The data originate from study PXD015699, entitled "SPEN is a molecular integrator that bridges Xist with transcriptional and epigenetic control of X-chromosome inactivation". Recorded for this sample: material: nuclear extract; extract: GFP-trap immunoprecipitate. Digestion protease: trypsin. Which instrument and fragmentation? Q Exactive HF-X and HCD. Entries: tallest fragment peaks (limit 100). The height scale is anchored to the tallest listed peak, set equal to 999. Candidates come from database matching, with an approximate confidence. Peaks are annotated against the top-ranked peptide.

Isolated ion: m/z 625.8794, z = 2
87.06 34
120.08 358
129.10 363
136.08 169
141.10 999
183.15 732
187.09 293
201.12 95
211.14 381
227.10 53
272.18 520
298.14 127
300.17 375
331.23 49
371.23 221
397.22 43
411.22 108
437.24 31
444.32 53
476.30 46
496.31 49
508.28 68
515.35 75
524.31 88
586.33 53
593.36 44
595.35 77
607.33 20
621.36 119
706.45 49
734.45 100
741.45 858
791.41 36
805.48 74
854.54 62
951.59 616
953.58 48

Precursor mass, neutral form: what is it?
1249.744 Da = 2 × (m/z − 1.00728).

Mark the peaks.
331.23 y3
444.32 y4
515.35 y5
741.45 y7
371.23 y7^2
854.54 y8
951.59 y9
476.30 y9^2
300.17 b2
397.22 b3
129.10 y1-H2O
201.12 y2-NH3
272.18 a2
183.15 internal PL-CO
211.14 internal PL
227.10 internal PE
298.14 internal PEA
411.22 internal LPEA
437.24 internal PLPE
508.28 internal PLPEA
524.31 internal PEALL
621.36 internal PLPEAL

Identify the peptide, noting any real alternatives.
#1 LWPLPEALLAK 99%

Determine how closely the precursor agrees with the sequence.
The theoretical m/z is 625.8790, which gives an error of +0.6 ppm.